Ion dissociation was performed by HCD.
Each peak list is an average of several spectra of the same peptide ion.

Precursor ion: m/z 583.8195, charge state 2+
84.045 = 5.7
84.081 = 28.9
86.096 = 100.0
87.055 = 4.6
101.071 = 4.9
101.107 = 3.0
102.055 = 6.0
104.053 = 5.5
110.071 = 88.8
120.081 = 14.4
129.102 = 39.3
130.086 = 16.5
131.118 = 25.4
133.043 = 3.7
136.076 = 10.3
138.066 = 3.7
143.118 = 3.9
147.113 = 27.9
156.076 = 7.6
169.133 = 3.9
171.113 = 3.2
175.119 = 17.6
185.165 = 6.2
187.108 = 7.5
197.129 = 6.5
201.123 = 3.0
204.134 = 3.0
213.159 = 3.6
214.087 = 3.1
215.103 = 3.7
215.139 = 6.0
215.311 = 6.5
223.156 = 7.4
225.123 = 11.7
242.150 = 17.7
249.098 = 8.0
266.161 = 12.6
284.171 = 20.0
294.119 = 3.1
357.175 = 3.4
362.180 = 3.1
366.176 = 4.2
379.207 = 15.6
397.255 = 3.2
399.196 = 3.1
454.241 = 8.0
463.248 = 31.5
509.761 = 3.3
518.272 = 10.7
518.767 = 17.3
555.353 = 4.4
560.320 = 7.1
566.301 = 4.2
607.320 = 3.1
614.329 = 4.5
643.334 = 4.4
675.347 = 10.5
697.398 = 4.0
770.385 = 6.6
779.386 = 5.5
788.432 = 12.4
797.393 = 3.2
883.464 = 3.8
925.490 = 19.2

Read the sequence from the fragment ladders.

The precursor appears at m/z 583.8195 with charge 2+; its neutral mass is 1165.624 Da.

The y ions, taken from the C-terminus, build up from water plus a proton (19.018):
y1 147.113: +128.095 = K
y2 284.171: +137.058 = H
y3 397.255: +113.084 = L/I
y4 560.320: +163.065 = Y
y5 675.347: +115.027 = D
y6 788.432: +113.085 = L/I
y7 925.490: +137.058 = H
Last y ion to MH+: 241.14 = a mass that would fit L/I + Q

Start at 1.007 (a proton) and follow the b series from the N-terminus:
b2 242.150: +241.143 = a mass that would fit L/I + Q
b3 379.207: +137.057 = H
b5 607.320: +228.113 = a mass that would fit D + L/I, or E + V, or M + P
b6 770.385: +163.065 = Y
b7 883.464: +113.079 = L/I
Going from the last b ion to the whole peptide (MH+ minus water): 265.16 = a mass that would fit H + K

Reading, N- to C-terminus: [241.143 Da]HLDYLHK (unresolved stretches are given as masses). L stands for leucine or isoleucine, which have the same mass.

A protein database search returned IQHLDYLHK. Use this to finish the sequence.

The gap of 241.143 is IQ, calculated 241.143.
Calculated mass 1165.624 Da; observed 1165.624 Da.

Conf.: very high
Fragment ions: 84.05 -> imm Q-NH3; 84.08 -> imm K-NH3; 86.10 -> imm L/I; 101.07 -> imm Q; 101.11 -> imm K; 110.07 -> imm H; 129.10 -> y1-H2O; 130.09 -> y1-NH3; 136.08 -> imm Y; 147.11 -> y1; 225.12 -> b2-NH3; 242.15 -> b2; 266.16 -> y2-H2O; 284.17 -> y2; 362.18 -> b3-NH3; 366.18 -> HLD internal; 379.21 -> b3; 397.26 -> y3; 454.24 -> y7-H2O++; 463.25 -> y7++; 518.27 -> y8-H2O++; 518.77 -> y8-NH3++; 560.32 -> y4; 607.32 -> b5; 675.35 -> y5; 770.39 -> b6; 788.43 -> y6; 883.46 -> b7; 925.49 -> y7